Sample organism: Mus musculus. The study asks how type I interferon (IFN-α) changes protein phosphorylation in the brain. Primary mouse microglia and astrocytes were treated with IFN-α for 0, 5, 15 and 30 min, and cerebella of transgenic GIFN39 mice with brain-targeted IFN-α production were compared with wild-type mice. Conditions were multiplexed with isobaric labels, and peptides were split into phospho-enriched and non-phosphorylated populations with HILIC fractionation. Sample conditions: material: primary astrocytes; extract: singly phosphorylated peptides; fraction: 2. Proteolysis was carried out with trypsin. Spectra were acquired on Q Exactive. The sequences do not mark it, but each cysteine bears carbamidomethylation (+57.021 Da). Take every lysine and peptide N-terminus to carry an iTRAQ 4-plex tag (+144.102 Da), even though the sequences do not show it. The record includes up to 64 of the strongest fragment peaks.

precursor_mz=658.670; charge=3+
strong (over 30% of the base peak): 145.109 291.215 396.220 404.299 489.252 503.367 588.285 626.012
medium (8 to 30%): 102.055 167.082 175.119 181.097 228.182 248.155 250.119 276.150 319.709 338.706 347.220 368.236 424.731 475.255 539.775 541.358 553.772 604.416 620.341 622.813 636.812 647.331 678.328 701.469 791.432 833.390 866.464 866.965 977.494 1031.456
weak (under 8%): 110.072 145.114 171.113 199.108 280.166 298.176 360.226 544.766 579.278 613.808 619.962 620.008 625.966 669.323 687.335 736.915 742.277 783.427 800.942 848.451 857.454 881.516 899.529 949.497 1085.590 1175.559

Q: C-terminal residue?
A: That is lysine (K).

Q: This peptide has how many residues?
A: Number of residues: 13.

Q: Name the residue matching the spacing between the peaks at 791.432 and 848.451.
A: The residue mass of glycine (G) is 57.021, which matches the gap of 57.019.

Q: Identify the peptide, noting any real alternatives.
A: MQKDGEES(ph)PTVLK
P(correct): 99%

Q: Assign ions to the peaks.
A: immonium E = 102.055 | whole tag = 145.109 | internal-PT-CO = 171.113 | internal-PT-H2O = 181.097 | internal-PT = 199.108 | a1 = 248.155 | b1 = 276.150 | internal-PTV-H2O = 280.166 | y1 = 291.215 | internal-PTV = 298.176 | b3 2+ = 338.706 | b4 2+ = 396.220 | y2 = 404.299 | b5 2+ = 424.731 | b6 2+ = 489.252 | y3 = 503.367 | b7-H2O 2+ = 544.766 | b7 2+ = 553.772 | b8-H3PO4 2+ = 588.285 | y4 = 604.416 | precursor-H3PO4 3+ = 626.012 | b9-H3PO4 2+ = 636.812 | b10-H3PO4 2+ = 687.335 | y5 = 701.469 | y11-H3PO4 2+ = 736.915 | b4 = 791.432 | y12-H3PO4 2+ = 800.942 | b12-H2O 2+ = 833.390 | b5 = 848.451 | y7-H3PO4 = 899.529 | a6 = 949.497 | b6 = 977.494 | y9-H3PO4 = 1085.590 | b8-H3PO4 = 1175.559

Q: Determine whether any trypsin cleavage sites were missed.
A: 1, C-terminal to K3.

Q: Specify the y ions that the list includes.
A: y1, y2, y3, y4 and y5.

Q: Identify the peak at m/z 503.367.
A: Peak m/z 503.367 -> y3: the last 3 residues (VLK), charge 1+.